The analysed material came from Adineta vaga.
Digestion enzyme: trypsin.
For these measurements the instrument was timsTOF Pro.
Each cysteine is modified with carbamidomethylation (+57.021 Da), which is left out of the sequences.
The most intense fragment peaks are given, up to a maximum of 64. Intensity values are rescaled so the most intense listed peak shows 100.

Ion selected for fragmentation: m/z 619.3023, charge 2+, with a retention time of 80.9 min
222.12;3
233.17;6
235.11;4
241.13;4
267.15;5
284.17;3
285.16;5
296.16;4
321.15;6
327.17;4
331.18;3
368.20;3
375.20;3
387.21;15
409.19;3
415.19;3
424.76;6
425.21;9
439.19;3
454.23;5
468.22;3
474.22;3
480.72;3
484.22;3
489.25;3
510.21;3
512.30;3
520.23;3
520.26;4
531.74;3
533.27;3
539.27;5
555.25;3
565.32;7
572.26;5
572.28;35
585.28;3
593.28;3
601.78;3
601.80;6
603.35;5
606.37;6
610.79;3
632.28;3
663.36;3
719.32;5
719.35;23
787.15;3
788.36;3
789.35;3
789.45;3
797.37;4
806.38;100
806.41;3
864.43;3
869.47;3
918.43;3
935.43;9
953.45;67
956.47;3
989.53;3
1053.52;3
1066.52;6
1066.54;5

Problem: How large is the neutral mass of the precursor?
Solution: In daltons, 1236.590, from (m/z − 1.00728) × 2.

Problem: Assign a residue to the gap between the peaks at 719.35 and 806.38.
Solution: Delta = 87.03; match: serine (S) (residue mass 87.03).

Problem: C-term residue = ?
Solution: Residue: arginine (R).

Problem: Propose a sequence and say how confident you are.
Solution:
#1 GNLFSFFSYR	near certain, 99%

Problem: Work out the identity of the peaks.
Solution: 425.21 -> y(3); 572.28 -> y(4); 719.35 -> y(5); 806.38 -> y(6); 953.45 -> y(7); 1066.54 -> y(8); 285.16 -> b(3); 321.15 -> y(2)-17; 555.25 -> y(4)-17; 788.36 -> y(6)-18; 789.35 -> y(6)-17; 935.43 -> y(7)-18; 468.22 -> y(7)-18^2+; 267.15 -> b(3)-18; 610.79 -> precursor-17^2+; 235.11 -> int. FS

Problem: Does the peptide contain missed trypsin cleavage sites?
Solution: The peptide contains none.